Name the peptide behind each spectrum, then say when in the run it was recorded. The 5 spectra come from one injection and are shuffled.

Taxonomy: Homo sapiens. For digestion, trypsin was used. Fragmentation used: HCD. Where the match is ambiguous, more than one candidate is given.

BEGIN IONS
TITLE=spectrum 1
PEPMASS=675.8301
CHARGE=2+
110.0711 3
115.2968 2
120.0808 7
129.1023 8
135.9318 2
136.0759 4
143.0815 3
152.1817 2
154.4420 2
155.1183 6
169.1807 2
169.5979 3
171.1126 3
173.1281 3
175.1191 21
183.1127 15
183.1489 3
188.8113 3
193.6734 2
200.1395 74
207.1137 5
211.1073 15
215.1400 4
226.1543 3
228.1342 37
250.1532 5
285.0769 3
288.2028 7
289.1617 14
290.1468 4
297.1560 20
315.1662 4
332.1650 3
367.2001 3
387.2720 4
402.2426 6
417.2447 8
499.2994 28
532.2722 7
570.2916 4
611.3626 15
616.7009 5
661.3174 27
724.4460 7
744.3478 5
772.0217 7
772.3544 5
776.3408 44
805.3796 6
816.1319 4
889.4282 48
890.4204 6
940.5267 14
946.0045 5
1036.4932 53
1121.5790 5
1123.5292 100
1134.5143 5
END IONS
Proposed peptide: NLSFLDEDQ[Deamidated]LR [very strong, 99%]
What each peak is:
- 175.1191: y1
- 288.2028: y2
- 417.2447: y3
- 532.2722: y4
- 661.3174: y5
- 776.3408: y6
- 889.4282: y7
- 1036.4932: y8
- 1123.5292: y9
- 228.1342: b2
- 315.1662: b3
- 211.1073: b2-NH3
- 297.1560: b3-H2O
- 200.1395: a2
- 120.0808: F immonium
Elution time: 49.1 minutes

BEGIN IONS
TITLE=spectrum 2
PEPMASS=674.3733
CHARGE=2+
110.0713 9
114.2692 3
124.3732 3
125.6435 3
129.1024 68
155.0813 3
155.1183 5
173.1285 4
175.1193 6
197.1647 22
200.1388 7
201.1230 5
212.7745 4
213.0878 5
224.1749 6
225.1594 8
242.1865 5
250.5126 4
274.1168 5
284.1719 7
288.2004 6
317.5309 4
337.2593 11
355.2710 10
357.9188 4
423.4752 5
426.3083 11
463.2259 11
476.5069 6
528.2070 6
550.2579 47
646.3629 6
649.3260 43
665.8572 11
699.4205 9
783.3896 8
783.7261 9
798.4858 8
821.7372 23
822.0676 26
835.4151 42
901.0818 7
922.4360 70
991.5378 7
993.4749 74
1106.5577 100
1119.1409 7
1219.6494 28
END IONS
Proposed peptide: KLLASWVSGSSGR [very strong, 99%]
What each peak is:
- 175.1193: y1
- 463.2259: y5
- 550.2579: y6
- 649.3260: y7
- 922.4360: y9
- 993.4749: y10
- 1106.5577: y11
- 1219.6494: y12
- 242.1865: b2
- 355.2710: b3
- 426.3083: b4
- 699.4205: b6
- 798.4858: b7
- 224.1749: b2-H2O
- 225.1594: b2-NH3
- 337.2593: b3-H2O
- 665.8572: precursor-NH3++
- 274.1168: internal SW
Elution time: 40.1 minutes

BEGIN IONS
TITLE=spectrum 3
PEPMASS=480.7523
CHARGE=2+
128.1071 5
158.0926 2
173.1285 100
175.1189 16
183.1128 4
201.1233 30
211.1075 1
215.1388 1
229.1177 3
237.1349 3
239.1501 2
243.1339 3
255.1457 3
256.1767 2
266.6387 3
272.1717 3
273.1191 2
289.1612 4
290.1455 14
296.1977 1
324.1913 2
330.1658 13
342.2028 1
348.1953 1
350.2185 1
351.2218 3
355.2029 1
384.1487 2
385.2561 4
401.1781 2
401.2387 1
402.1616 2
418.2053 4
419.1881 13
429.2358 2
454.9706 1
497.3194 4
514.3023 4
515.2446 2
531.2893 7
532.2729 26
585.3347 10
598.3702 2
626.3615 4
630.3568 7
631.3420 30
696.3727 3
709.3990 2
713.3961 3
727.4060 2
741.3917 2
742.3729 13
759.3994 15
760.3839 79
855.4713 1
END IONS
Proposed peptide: SIEVIEN[Deamidated]R [very strong, 99%]
What each peak is:
- 175.1189: y1
- 290.1455: y2
- 419.1881: y3
- 532.2729: y4
- 266.6387: y4++
- 631.3420: y5
- 760.3839: y6
- 201.1233: b2
- 330.1658: b3
- 429.2358: b4
- 158.0926: y1-NH3
- 273.1191: y2-NH3
- 401.1781: y3-H2O
- 402.1616: y3-NH3
- 515.2446: y4-NH3
- 742.3729: y6-H2O
- 183.1128: b2-H2O
- 173.1285: a2
- 401.2387: a4
- 211.1075: internal EV-H2O
- 215.1388: internal IE-CO
- 229.1177: internal EV
- 243.1339: internal IE
- 324.1913: internal IEV-H2O
- 342.2028: internal IEV
Apparently also in the isolation window: VRIQETQAELPR [z=3] - b2 256.1767, y2 272.1717, y3 385.2561, b4 497.3194, y5 585.3347, b5 626.3615, y6 713.3961, b6 727.4060, b7 855.4713
Elution time: 33.6 minutes

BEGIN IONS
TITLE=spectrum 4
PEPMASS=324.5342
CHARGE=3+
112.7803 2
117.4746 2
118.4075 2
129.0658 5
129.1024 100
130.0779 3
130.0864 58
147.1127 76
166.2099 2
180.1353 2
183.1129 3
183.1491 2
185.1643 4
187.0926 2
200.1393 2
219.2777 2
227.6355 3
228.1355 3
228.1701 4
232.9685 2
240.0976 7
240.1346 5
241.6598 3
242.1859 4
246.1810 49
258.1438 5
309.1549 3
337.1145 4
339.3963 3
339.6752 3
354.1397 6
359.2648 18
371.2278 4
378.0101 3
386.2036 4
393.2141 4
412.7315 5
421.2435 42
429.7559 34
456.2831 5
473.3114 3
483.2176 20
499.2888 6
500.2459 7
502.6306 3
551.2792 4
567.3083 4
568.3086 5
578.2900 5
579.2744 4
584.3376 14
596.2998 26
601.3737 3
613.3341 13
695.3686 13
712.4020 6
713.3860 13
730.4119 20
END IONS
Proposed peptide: LKEQNLVK [very strong, 99%]
What each peak is:
- 147.1127: y1
- 246.1810: y2
- 359.2648: y3
- 180.1353: y3++
- 473.3114: y4
- 601.3737: y5
- 730.4119: y6
- 429.7559: y7++
- 242.1859: b2
- 371.2278: b3
- 499.2888: b4
- 613.3341: b5
- 129.1024: y1-H2O
- 130.0864: y1-NH3
- 228.1701: y2-H2O
- 456.2831: y4-NH3
- 584.3376: y5-NH3
- 712.4020: y6-H2O
- 713.3860: y6-NH3
- 421.2435: y7-NH3++
- 596.2998: b5-NH3
- 200.1393: internal NL-CO
- 228.1355: internal NL
- 240.1346: internal KE-H2O
- 258.1438: internal KE
- 386.2036: internal KEQ
- 500.2459: internal KEQN
Elution time: 25.5 minutes

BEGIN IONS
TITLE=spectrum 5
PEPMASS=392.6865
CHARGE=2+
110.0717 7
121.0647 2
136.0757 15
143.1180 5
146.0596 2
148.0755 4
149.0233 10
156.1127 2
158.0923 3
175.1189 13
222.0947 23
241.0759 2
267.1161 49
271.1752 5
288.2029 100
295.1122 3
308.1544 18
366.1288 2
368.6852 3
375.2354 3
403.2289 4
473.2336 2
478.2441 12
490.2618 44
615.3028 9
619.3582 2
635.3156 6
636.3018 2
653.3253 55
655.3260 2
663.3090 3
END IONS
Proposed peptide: MYSDLR [very strong, 99%]
What each peak is:
- 175.1189: y1
- 288.2029: y2
- 403.2289: y3
- 490.2618: y4
- 653.3253: y5
- 295.1122: b2
- 158.0923: y1-NH3
- 271.1752: y2-NH3
- 473.2336: y4-NH3
- 635.3156: y5-H2O
- 636.3018: y5-NH3
- 267.1161: a2
- 366.1288: internal YSD
- 136.0757: Y immonium
Elution time: 28.2 minutes